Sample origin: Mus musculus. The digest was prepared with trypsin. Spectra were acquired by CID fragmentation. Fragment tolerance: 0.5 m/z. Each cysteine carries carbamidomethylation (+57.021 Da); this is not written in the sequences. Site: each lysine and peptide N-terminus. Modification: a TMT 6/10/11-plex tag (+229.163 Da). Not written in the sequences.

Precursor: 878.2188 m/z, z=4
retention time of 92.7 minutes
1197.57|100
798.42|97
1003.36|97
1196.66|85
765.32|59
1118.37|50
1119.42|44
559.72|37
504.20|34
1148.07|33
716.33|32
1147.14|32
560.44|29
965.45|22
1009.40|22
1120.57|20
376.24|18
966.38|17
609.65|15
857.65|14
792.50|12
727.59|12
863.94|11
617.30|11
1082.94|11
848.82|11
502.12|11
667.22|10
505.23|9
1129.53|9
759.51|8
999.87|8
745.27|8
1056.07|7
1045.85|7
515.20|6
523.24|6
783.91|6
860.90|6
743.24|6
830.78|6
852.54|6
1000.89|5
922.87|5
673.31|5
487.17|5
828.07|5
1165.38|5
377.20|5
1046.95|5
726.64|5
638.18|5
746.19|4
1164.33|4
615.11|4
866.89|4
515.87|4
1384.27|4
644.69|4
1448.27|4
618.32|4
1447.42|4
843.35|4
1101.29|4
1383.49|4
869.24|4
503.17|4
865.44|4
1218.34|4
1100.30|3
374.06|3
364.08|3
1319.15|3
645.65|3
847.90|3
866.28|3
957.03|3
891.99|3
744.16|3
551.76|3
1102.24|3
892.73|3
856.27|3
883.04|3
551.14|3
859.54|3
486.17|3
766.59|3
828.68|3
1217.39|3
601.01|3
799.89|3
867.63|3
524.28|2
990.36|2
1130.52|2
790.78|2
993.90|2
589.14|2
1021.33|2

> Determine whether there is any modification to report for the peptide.
No reportable modification.

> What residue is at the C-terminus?
Lysine [K].

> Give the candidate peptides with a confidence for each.
1. KNTLNPYYNESFSFEVPFEQIQK [0.99]

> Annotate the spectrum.
b16^2+ at 1196.66, y7 at 1118.37, y7 isotope at 1119.42, y7^2+ at 559.72, y2 at 504.20, b15^2+ at 1147.14, b12^2+ at 965.45, b13^2+ at 1009.40, y1 at 376.24, y8^2+ at 609.65, y3 at 617.30, b14^2+ at 1082.94, b10^2+ at 848.82, y2 isotope at 505.23, b13-H2O^2+ at 999.87, y4 at 745.27, y1 isotope at 377.20, y4 isotope at 746.19, y3 isotope at 618.32, b11^2+ at 891.99, y11^2+ at 790.78

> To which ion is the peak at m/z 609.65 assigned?
m/z 609.65 is assigned as y8^2+, that is, the last 8 residues (VPFEQIQK), charge 2+.

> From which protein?
Synaptotagmin-1 (Syt1, P46096), residues 332 to 354.

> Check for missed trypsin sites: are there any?
Total missed: 1 (after K1).

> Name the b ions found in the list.
b10, b11, b12, b13, b14, b15 and b16.